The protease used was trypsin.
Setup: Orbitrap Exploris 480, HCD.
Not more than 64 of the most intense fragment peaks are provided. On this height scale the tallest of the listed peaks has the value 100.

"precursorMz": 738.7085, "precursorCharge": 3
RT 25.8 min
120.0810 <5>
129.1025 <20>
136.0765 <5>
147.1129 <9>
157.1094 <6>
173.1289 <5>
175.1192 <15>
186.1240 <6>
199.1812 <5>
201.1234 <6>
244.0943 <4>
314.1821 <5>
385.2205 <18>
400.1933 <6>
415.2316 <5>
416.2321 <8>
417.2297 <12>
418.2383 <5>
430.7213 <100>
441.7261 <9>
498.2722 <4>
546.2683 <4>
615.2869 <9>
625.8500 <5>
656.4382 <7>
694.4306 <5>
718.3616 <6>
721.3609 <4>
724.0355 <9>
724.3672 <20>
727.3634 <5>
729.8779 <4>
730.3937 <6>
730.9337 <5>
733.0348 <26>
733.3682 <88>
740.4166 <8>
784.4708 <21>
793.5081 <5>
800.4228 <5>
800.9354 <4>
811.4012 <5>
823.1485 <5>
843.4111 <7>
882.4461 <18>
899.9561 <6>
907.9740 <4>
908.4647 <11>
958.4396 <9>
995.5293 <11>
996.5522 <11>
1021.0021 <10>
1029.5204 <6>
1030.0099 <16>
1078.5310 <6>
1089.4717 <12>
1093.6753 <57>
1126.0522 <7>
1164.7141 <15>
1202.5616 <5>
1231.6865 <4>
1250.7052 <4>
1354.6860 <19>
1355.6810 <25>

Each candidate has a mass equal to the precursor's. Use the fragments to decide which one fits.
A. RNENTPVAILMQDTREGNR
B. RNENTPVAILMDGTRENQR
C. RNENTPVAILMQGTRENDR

The answer is B.

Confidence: 0.99
Peak assignments:
- y1-H2O, 157.1094
- y1, 175.1192
- b3, 400.1933
- y7(2+), 430.7213
- b8(2+), 441.7261
- b9(2+), 498.2722
- y4, 546.2683
- b5, 615.2869
- prec-NH3(3+), 733.0348
- y14(2+), 800.4228
- b7, 811.4012
- y7-NH3, 843.4111
- b8, 882.4461
- y16(2+), 907.9740
- y8-NH3, 958.4396
- b9, 995.5293
- y18-NH3(2+), 1021.0021
- y18(2+), 1029.5204
- y9-NH3, 1089.4717
- y10-NH3, 1202.5616
- b12, 1354.6860
- b12 isotope, 1355.6810
Likely also present: GKQAPVIPLITGQR [z=2] - b2 186.1240, b3 314.1821, b4 385.2205, b7 694.4306, y7 784.4708, y10 1093.6753, y11 1164.7141